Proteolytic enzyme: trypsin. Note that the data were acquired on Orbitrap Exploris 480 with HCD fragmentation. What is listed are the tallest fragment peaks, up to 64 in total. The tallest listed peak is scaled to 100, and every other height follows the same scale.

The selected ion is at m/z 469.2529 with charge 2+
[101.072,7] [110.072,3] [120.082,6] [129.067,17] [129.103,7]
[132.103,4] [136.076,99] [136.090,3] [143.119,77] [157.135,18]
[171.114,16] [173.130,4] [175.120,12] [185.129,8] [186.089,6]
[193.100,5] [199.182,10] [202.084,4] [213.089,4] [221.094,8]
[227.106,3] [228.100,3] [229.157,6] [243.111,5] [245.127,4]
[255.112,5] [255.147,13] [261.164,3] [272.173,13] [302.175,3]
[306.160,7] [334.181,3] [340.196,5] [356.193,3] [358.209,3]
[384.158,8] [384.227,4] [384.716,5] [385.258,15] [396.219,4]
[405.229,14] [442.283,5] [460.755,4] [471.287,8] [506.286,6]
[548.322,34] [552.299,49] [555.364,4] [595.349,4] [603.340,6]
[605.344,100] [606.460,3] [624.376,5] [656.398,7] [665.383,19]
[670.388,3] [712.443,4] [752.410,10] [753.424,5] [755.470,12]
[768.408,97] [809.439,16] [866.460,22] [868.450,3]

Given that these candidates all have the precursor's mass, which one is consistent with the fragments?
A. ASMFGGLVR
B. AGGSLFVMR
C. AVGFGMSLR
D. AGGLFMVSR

B
Per candidate, the matched b and y ions number 2 for A, 10 for B, 3 for C and 6 for D.

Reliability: 99%
Fragment ions:
175.12,y1
306.16,y2
405.23,y3
552.30,y4
665.38,y5
752.41,y6
809.44,y7
866.46,y8
129.07,b2
186.09,b3
396.22,y7-H2O^2
255.11,b4-H2O
101.07,a2
202.08,internal-GGS
120.08,imm. F